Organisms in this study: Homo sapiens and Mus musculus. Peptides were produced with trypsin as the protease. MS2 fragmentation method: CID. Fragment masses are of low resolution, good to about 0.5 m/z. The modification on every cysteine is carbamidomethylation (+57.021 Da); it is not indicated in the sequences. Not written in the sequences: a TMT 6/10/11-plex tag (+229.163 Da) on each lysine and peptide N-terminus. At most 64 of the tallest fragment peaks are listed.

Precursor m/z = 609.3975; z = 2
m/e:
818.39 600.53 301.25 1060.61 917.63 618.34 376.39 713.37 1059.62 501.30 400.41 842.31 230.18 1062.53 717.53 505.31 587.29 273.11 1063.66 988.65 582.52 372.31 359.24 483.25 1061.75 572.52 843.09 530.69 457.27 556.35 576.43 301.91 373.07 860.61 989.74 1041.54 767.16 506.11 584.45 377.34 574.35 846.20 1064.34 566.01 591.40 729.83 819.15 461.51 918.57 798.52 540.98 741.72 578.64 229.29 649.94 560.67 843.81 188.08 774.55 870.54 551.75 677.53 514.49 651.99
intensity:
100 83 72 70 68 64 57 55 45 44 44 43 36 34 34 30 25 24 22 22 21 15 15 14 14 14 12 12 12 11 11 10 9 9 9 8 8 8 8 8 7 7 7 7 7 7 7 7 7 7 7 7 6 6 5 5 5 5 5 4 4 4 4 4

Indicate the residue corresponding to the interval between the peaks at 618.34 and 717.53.
Spacing 99.19 -> valine (V), residue mass 99.07.

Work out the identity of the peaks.
376.39 is y1; 505.31 is y2; 618.34 is y3; 717.53 is y4; 818.39 is y5; 917.63 is y6; 301.25 is b1; 400.41 is b2; 501.30 is b3; 713.37 is b5; 842.31 is b6; 483.25 is b3-18; 582.52 is b4-18; 273.11 is a1; 372.31 is a2; 359.24 is y1-17 or y4^2; 600.53 is precursor-18^2; 377.34 is y1 M+1; 918.57 is y6 M+1

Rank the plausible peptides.
1) AVTVLEK | 99%

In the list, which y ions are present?
y1, y2, y3, y4, y5 and y6.

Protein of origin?
Biotin--protein ligase (Hlcs, Q920N2, Mus musculus), residues 636 to 642.

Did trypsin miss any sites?
Zero missed sites.

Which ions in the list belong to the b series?
b1, b2, b3, b5 and b6.